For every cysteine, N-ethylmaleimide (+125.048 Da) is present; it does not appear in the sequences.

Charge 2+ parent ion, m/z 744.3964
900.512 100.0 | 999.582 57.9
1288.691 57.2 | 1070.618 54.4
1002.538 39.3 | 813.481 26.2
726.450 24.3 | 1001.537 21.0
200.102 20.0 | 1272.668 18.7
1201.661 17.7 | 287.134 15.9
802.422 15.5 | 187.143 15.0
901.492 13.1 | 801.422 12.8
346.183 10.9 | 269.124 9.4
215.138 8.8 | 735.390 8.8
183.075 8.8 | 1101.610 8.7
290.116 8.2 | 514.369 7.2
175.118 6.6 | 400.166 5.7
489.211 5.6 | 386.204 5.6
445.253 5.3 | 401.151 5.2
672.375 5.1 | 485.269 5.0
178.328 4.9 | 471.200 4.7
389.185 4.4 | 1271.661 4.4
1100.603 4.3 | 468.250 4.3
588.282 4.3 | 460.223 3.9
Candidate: AQSMAVSSPDLLLR, very high, 99%
Explained intensity: 69%; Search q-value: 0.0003; Residues the ladder does not order: A1-Q2, P9-D10
Assignments:
  900.512 y8
  999.582 y9
  1288.691 y12
  1070.618 y10
  813.481 y7
  726.450 y6
  200.102 b2
  1201.661 y11
  287.134 b3
  269.124 b3-H2O
  735.390 precursor-H2O^2
  183.075 b2-NH3
  290.116 SMA internal
  514.369 y4
  175.118 y1
  400.166 b4-H2O
  489.211 b5
  401.151 b4-NH3
  471.200 b5-H2O
  389.185 SMAV internal
  1271.661 y12-NH3
  588.282 b6
Likely co-fragmented peptide: TLGNVTVEQVVGGGR (2+, m/z 743.40): b2 215.138, y4 346.183, b4 386.204, y5 445.253, b5 485.269, y7 672.375, y8 801.422, y10 1001.537, y11 1100.603

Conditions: The study's record names Yarrowia lipolytica and Rhodotorula toruloides. Recorded for this sample: strain: IFO0880; material: cells; method: label-free data-dependent acquisition, Orbitrap Fusion Lumos. Enzyme: trypsin. The fragments were produced by HCD.